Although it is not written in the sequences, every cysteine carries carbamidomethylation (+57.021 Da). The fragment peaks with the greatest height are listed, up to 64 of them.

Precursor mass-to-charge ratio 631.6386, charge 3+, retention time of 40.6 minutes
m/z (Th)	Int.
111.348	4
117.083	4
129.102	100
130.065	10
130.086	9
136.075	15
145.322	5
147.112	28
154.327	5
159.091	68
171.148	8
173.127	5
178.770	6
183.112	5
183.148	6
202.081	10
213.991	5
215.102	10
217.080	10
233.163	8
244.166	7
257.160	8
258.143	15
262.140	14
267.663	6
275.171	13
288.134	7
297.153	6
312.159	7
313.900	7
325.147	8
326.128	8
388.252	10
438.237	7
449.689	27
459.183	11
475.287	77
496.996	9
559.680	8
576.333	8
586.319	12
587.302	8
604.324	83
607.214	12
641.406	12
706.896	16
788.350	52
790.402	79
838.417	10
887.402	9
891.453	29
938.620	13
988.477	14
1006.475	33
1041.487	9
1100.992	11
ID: (carb)-N(deam)SKWVEVDTWESLQK
P(correct): 0.99
PTMs: carbamylation on the N-terminus and deamidation on N1
Elemental formula: C84H125N21O29
Calculated monoisotopic mass: 1891.8952 Da
Share of listed intensity explained: 67%
Protein match: Nicotinamide/nicotinic acid mononucleotide adenylyltransferase 1 (NMNAT1, Q9HAN9)
Location: 76-90
Organism: Homo sapiens
Observed mass: 1891.894 Da
Stretches of unproven order: N1-E6
Ions assigned: [(129.102, "y1-H2O"), (130.086, "y1-NH3"), (147.112, "y1"), (159.091, "imm(W)"), (215.102, "int VD"), (217.080, "int DT"), (257.160, "y2-H2O"), (258.143, "y2-NH3"), (275.171, "y2"), (288.134, "int TW"), (388.252, "y3"), (475.287, "y4"), (586.319, "y5-H2O"), (587.302, "y5-NH3"), (604.324, "y5"), (788.350, "b6"), (790.402, "y6"), (891.453, "y7"), (988.477, "y8-H2O"), (1006.475, "y8")]

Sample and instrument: Sample from Homo sapiens. Protein digestion was performed with trypsin. The fragments were produced by HCD.